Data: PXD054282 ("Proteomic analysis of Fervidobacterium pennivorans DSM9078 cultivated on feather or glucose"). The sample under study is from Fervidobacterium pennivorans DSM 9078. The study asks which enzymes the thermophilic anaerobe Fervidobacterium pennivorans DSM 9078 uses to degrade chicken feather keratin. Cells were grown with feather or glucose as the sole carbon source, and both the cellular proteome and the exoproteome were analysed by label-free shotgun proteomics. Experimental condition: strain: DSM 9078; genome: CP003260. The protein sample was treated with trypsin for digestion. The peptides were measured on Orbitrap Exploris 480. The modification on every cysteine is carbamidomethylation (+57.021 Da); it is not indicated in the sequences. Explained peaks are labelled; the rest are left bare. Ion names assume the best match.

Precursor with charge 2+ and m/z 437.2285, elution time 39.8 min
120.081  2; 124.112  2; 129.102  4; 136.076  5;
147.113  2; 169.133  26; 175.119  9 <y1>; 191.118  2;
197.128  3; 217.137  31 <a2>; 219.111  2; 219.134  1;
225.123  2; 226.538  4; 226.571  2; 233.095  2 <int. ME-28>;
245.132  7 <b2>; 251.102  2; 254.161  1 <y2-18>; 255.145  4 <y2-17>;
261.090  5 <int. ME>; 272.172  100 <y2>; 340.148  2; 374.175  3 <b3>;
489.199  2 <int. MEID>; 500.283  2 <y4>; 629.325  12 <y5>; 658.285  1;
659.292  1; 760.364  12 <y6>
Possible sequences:
1. IMEIDPR (98%)
PTMs: none
Bonds covered: 5 of 6
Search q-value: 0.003
Neutral mass: 872.442 Da
Cleavage: one end was not made by the enzyme
Order not fixed by the main ion series: I4-D5